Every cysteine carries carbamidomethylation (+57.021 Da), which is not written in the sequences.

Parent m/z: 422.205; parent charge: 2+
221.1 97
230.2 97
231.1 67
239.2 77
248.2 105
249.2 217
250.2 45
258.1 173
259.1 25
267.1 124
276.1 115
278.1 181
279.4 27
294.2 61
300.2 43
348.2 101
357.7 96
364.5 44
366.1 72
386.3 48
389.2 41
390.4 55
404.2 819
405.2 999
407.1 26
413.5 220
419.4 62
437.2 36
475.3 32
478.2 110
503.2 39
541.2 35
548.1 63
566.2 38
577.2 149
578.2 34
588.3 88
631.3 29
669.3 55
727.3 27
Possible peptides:
1. EHVAEMK	high
Chemical formula: C35H58N10O12S
Theoretical neutral mass: 842.3956 Da
Share of listed intensity explained: 30%
Backbone bonds with an ion: 5 of 6
Protein: Homoserine kinase (thrB, P04948)
Location: 241-247
Observed mass: 842.395 Da
Residues whose order the peaks leave open: M6-K7
Interpreted peaks: 239.2 a2, 249.2 b2-H2O, 267.1 b2, 278.1 y2, 348.2 b3-H2O, 357.7 y6(2+), 366.1 b3, 389.2 y3-H2O, 407.1 y3, 437.2 b4, 478.2 y4, 548.1 b5-H2O, 566.2 b5, 577.2 y5, 578.2 y5 13C, 669.3 a6

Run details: Biological source: Bacillus subtilis subsp. subtilis NCIB 3610 = ATCC 6051 = DSM 10. Conditions of this sample: strain: NCIB 3610; material: pellicle biofilm cells; time: 28 h. Cleaved with trypsin. Frag. method: HCD. Fragment tolerance: 0.5 m/z.